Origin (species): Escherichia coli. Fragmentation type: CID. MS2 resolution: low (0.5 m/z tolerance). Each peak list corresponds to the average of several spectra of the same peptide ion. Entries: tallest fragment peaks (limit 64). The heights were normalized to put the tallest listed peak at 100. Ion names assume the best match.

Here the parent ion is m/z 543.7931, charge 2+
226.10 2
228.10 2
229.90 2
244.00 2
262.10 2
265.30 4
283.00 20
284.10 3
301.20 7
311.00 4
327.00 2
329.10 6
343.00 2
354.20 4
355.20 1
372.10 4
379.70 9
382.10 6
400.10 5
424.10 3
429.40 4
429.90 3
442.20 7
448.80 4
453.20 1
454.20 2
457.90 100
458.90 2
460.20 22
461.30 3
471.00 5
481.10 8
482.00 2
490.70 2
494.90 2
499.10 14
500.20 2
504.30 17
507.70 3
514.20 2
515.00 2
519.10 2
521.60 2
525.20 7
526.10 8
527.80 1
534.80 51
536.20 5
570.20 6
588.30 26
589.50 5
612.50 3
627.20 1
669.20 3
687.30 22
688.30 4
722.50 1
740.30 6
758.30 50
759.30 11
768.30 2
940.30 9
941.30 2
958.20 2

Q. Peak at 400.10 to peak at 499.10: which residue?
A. Between the peaks lies a gap of 99.00, matching valine (V), for which the residue mass is 99.07.

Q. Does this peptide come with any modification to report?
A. No, there is none to report.

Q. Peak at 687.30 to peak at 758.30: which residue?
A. Subtraction gives 71.00, which matches the residue mass of alanine (A) (71.04).

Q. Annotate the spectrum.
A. 262.10 -> y2, 460.20 -> y4, 588.30 -> y5, 687.30 -> y6, 758.30 -> y7, 379.70 -> y7++, 457.90 -> y9++, 329.10 -> b4, 400.10 -> b5, 499.10 -> b6, 940.30 -> b10, 442.20 -> y4-H2O, 570.20 -> y5-H2O, 740.30 -> y7-H2O, 311.00 -> b4-H2O, 382.10 -> b5-H2O, 481.10 -> b6-H2O, 372.10 -> a5, 534.80 -> precursor-H2O++, 461.30 -> y4 iso1, 482.00 -> b6-H2O iso1, 500.20 -> b6 iso1, 688.30 -> y6 iso1, 759.30 -> y7 iso1, 941.30 -> b10 iso1

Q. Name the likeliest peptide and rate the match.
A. GDGVAVKPTDK
Probability correct: 0.99

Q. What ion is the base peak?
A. The peak at m/z 457.90 belongs to y9++, i.e. the last 9 residues (GVAVKPTDK), charge 2+.

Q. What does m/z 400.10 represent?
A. The peak at m/z 400.10 comes from b5, that is, the first 5 residues (GDGVA), charge 1+.